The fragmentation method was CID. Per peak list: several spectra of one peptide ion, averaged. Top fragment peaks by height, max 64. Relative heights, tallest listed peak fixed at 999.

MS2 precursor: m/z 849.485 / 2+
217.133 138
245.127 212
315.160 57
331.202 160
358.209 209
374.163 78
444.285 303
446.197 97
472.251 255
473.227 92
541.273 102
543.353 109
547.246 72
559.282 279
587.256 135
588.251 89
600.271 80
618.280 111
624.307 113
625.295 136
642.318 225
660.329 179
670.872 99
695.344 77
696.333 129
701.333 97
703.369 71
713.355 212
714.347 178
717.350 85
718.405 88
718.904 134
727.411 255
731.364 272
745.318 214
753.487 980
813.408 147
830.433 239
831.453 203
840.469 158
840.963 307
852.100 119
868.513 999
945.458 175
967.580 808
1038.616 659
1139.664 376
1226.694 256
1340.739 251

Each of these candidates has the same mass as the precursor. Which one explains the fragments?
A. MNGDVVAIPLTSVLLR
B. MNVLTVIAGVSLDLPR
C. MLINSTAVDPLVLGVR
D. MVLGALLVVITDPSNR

Choice C, MLINSTAVDPLVLGVR.

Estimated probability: 99%
Interpreted peaks: 868.513 y8, 753.487 y7, 967.580 y9, 1038.616 y10, 1139.664 y11, 840.963 p-NH3++, 444.285 y4, 559.282 b5, 731.364 b7, 1226.694 y12, 472.251 b4, 727.411 y14++, 1340.739 y13, 830.433 b8, 642.318 b6-H2O, 245.127 b2, 713.355 b7-H2O, 358.209 b3, 660.329 b6, 714.347 b7-H2O isotope, 945.458 b9, 331.202 y3, 840.469 p-H2O++, 813.408 b8-NH3, 217.133 a2, 718.904 y14-NH3++, 543.353 y5, 541.273 b5-H2O, 670.872 y13++, 718.405 y14-H2O++, 374.163 int NSTA, 703.369 a7, 315.160 int INS